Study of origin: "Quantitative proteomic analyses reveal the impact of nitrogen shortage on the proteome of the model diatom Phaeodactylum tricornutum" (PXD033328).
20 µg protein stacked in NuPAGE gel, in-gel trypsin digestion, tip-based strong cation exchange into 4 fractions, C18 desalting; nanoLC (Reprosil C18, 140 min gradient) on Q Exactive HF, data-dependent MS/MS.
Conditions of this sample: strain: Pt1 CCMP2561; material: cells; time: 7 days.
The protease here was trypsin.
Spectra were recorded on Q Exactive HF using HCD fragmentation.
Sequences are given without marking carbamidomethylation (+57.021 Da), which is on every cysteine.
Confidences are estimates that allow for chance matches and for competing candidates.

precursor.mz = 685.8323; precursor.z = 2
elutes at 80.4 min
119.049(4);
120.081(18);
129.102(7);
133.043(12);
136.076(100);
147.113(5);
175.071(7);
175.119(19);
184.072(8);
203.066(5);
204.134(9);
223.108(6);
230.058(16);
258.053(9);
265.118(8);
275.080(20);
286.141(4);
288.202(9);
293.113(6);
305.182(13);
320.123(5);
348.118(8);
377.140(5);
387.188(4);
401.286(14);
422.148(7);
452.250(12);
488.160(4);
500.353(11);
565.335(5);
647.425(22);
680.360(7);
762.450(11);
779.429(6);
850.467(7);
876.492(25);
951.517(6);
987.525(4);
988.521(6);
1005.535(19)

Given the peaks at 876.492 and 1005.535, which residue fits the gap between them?
Peak-to-peak difference 129.043; matches glutamate (E), residue mass 129.043.

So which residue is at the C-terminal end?
Arginine, i.e. R.

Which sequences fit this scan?
DSYENDFVLLR
Posterior probability: 99%

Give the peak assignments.
120.081,imm(F)
136.076,imm(Y)
175.071,a2
175.119,y1
203.066,b2
265.118,int. YE-CO
288.202,y2
293.113,int. YE
348.118,b3-H2O
401.286,y3
500.353,y4
647.425,y5
762.450,y6
876.492,y7
987.525,y8-H2O
1005.535,y8

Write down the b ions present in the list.
b2.

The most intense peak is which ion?
m/z 136.076 = imm(Y); the immonium ion of tyrosine.